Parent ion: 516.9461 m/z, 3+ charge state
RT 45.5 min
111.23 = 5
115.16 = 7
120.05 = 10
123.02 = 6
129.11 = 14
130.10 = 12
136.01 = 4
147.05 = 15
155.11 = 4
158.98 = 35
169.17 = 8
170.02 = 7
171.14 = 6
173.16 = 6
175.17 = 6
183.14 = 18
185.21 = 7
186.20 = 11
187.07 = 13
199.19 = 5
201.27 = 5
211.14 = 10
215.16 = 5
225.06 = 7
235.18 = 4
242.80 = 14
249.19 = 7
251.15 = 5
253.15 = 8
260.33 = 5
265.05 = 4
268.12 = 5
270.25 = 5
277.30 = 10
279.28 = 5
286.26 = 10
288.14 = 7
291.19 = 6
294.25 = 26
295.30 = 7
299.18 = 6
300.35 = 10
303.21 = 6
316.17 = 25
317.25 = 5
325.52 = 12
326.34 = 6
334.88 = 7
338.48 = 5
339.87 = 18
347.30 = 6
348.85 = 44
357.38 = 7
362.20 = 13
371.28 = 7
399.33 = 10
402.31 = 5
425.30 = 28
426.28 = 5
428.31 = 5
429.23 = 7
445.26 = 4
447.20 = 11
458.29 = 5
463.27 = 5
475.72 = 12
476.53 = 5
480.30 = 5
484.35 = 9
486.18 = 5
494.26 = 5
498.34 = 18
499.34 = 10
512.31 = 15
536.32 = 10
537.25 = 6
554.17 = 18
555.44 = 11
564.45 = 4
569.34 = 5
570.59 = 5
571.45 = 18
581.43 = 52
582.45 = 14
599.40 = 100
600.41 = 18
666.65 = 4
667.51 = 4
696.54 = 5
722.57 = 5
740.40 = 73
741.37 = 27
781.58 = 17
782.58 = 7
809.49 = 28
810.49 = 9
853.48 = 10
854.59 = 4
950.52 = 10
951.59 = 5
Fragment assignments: 147.05 is y1 +K, 294.25 is y2 +F, 425.30 is y3 +M, 740.40 is y5 +WE, 853.48 is y6 +L, 950.52 is y7 +P, 475.72 is y7^2, 270.25 is b2 +LR, 399.33 is b3 +E, 512.31 is b4 +L, 599.40 is b5 +S, 300.35 is b5^2, 696.54 is b6 +P, 348.85 is b6^2, 809.49 is b7 +L, 498.34 is b8^2 +W, 129.11 is y1-H2O, 536.32 is y4-H2O, 253.15 is b2-NH3, 581.43 is b5-H2O, 339.87 is b6-H2O^2, 371.28 is a3, 484.35 is a4, 120.05 is imm F, 158.98 is imm W, 426.28 is y3+i, 582.45 is b5-H2O+i, 600.41 is b5+i, 741.37 is y5+i, 810.49 is b7+i, 854.59 is y6+i, 951.59 is y7+i
Interpretation: LRELSPLWEMFK - confident
PTMs: none
Share of listed intensity explained: 56%
Bond coverage: 10 of 11
Protein: Cysteine desulfurase IscS (iscS, P57657)
Order not shown by the fragments: L1-R2

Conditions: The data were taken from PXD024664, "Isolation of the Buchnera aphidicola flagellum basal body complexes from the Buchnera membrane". Material from Buchnera aphidicola str. APS (Acyrthosiphon pisum) was analysed. Tests a procedure to isolate flagellum basal body complexes from the membrane of the aphid endosymbiont Buchnera aphidicola. Samples were taken at five successive purification steps (lysate, pH 10, first spin, third spin, final pellet) and analysed by proteomics to follow the enrichment of flagellum-related proteins. Buchnera cells isolated from pea aphids, lysed (lysozyme, EDTA, Triton, DNase), pH 10, 5000g spins, 30,000g pellet in TET buffer; SDS-PAGE bands excised; C18 nanoLC-MS/MS on Orbitrap Fusion, HCD; SEQUEST/Proteome Discoverer. The sample: strain: APS (symbiont of Acyrthosiphon pisum); material: Buchnera cells isolated from pea aphids; host: Acyrthosiphon pisum line LSR1, 4th instar. Cleaved with trypsin. The mass spectrometer was Orbitrap Fusion. Fragment tolerance: 0.5 m/z.